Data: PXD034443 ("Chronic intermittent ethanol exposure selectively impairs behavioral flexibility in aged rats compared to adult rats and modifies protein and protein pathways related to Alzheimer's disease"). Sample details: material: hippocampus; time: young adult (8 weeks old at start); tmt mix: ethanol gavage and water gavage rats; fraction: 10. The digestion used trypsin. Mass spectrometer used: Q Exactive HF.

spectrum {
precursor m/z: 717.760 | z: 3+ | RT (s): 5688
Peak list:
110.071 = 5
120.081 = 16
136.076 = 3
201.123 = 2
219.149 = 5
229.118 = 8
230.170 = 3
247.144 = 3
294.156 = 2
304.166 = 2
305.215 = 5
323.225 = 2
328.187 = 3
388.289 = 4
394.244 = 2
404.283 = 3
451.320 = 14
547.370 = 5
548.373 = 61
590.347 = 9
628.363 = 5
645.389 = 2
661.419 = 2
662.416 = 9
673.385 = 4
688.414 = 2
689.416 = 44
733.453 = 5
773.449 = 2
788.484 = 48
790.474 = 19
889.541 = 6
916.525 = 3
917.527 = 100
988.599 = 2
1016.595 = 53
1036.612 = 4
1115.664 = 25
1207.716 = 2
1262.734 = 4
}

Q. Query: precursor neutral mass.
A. Result 2150.258 Da; calc: (m/z − 1.00728) × 3.

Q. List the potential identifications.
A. [TMTpro]-VGEVVEVVFVGANPK[TMTpro] [0.99]

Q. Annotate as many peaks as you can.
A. 120.081: imm. F, 201.123: int EV-CO, 219.149: int VF-CO, 229.118: int EV, 247.144: int VF, 304.166: int FVG, 305.215: tag ion, 328.187: int EVV, 404.283: b_1, 451.320: y_1, 548.373: y_2, 590.347: b_3, 645.389: y_3-NH3, 661.419: a_4, 662.416: y_3, 689.416: b_4, 733.453: y_4, 773.449: y_5-NH3, 788.484: b_5, 790.474: y_5, 889.541: y_6, 917.527: b_6, 988.599: a_7, 1016.595: b_7, 1036.612: y_7, 1115.664: b_8, 1262.734: b_9

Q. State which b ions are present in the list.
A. b1, b3, b4, b5, b6, b7, b8 and b9.

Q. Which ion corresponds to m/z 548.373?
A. m/z 548.373 represents y_2, namely the last 2 residues (PK), charge 1+.

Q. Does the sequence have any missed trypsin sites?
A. Zero missed sites.

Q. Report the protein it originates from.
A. Neutral ceramidase (Asah2, Q91XT9), residues 649 to 663.